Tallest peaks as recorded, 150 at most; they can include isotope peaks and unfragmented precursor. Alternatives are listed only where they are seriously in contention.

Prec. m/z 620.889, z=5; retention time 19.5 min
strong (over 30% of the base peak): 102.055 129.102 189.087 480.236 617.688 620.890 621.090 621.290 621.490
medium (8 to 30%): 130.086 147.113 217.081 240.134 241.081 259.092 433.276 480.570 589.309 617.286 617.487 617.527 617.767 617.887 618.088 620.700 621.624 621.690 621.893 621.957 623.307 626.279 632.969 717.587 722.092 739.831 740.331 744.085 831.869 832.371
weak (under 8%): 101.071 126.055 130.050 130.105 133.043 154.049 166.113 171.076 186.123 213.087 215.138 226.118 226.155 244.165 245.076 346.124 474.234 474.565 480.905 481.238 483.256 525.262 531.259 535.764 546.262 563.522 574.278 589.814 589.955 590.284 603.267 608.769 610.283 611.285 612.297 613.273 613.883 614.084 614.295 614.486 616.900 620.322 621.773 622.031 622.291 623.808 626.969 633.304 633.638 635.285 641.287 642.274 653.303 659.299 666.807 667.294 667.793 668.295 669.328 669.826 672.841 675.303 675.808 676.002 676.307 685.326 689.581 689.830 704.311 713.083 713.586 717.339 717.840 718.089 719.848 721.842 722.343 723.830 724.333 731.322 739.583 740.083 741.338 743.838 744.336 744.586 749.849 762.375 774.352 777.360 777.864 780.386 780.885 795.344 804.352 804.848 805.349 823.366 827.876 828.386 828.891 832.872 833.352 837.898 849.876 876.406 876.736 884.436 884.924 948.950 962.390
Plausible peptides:
1) SEEKETEENKELTDTC[Carbamidomethyl]KERESDTGKK, probability 0.99
Elemental formula: C123H206N36O55S; Protein match: SWI/SNF complex subunit SMARCC1 (SMARCC1, Q92922); Precursor neutral mass: 3099.409 Da
Annotation: 129.102 [y1-H2O], 621.290 [p 5+ M+2], 621.090 [p 5+ M+1], 620.890 [p 5+], 621.490 [p 5+ M+3], 102.055 [immonium E], 617.688 [p-NH3 5+ M+1], 189.087 [a2], 480.236 [y12 3+], 217.081 [b2], 617.487 [p-NH3 5+], 147.113 [y1], 480.570 [y12 3+ M+1], 617.887 [p-NH3 5+ M+2], 130.086 [y1-NH3], 831.869 [b14 2+], 617.286 [p-H2O 5+], 589.309 [y10 2+], 832.371 [b14 2+ M+1], 632.969 [y16 3+], 618.088 [p-NH3 5+ M+3], 433.276 [y4], 633.304 [y16 3+ M+1], 480.905 [y12 3+ M+2], 669.328 [y11 2+], 668.295 [b11 2+ M+2], 827.876 [y14 2+], 719.848 [y12 2+], 962.390 [b8], 884.436 [y15 2+], 823.366 [b14-NH3 2+], 574.278 [int C[Carbamidomethyl]KER], 777.360 [y13 2+], 590.284 [y15 3+ M+1], 724.333 [b12 2+ M+1], 589.814 [y10 2+ M+1], 774.352 [b13 2+], 723.830 [b12 2+], 346.124 [b3], 832.872 [b14 2+ M+2], 833.352 [b7], 704.311 [b6], 633.638 [y16 3+ M+2], 130.105 [y1-H2O M+1], 777.864 [y13 2+ M+1], 667.294 [b11 2+], 133.043 [immonium C(cam)], 876.406 [y22 3+], 876.736 [y22 3+ M+1], 525.262 [y9 2+], 667.793 [b11 2+ M+1], 589.955 [y15 3+], 603.267 [b5], 948.950 [y16 2+], 669.826 [y11 2+ M+1], 481.238 [y12 3+ M+3]

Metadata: The sample under study is from Homo sapiens. Sample conditions: method: strong cation exchange fractionation; extract: strong cation exchange peptide fraction; fraction: SCX fraction 4. The protease used was trypsin. These are HCD spectra.